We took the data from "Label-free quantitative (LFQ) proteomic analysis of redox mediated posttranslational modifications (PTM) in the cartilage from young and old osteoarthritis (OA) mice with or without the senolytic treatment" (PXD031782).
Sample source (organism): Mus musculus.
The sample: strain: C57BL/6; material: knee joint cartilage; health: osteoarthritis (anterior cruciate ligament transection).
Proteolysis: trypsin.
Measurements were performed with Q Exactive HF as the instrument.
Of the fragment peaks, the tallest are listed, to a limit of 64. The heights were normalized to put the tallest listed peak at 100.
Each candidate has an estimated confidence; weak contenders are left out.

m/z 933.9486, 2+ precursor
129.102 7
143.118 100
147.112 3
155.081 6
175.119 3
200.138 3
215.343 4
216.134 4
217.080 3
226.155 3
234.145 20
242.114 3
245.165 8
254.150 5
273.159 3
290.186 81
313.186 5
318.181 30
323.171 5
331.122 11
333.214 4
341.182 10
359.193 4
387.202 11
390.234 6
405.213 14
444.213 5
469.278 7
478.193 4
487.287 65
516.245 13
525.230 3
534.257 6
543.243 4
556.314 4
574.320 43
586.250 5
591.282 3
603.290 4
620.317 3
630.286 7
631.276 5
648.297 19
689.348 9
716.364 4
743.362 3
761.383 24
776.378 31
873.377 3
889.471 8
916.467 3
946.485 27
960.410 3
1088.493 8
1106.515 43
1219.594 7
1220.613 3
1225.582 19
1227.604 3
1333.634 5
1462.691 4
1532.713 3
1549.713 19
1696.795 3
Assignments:
129.102,y1-H2O
143.118,a1
147.112,y1
155.081,int. PG
216.134,y2-H2O
217.080,int. SE
234.145,y2
242.114,int. SPG
254.150,int. PGV
290.186,a2
318.181,b2
331.122,int. SEN
333.214,y3
341.182,int. SPGV
387.202,b3-H2O
390.234,y4
405.213,b3
469.278,y5-H2O
478.193,int. FSEN
487.287,y5
516.245,b4-H2O
534.257,b4
556.314,y6-H2O
574.320,y6
630.286,b5-H2O
631.276,b5-NH3
648.297,b5
689.348,y7
761.383,b6
776.378,y8
889.471,y9
946.485,y10
1088.493,y11-H2O
1106.515,y11
1219.594,y12
1333.634,y13
1462.691,y14
1549.713,y15
1696.795,y16
Candidates, best first:
  [Carbamidomethyl]-IFSENIC[Carbamidomethyl]GLSDSPGVSK (favoured)